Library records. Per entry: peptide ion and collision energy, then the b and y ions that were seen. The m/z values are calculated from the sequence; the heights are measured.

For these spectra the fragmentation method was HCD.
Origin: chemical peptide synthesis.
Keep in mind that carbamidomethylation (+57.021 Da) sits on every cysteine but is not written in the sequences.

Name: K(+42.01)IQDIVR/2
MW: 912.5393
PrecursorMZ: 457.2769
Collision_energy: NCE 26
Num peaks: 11
175.119 7 y1
274.187 5 y2
284.197 18 b2
315.682 1 y5++
387.271 8 y3
412.255 4 b3
502.298 17 y4
527.282 4 b4
630.357 100 y5
640.366 2 b5
743.441 20 y6

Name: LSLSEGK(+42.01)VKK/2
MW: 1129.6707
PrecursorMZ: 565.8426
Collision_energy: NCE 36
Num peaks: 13
147.113 18 y1
201.123 45 b2
275.208 16 y2
374.276 9 y3
409.243 14 y7++
465.785 17 y8++
509.301 18 y9++
544.382 4 y4
601.403 31 y5
730.446 23 y6
817.478 100 y7
930.562 33 y8
1017.594 35 y9

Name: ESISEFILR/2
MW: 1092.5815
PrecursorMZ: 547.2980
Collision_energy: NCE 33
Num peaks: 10
175.119 11 y1
217.082 16 b2
288.203 12 y2
330.166 2 b3
401.287 13 y3
548.355 42 y4
677.398 28 y5
764.430 100 y6
877.514 20 y7
964.546 6 y8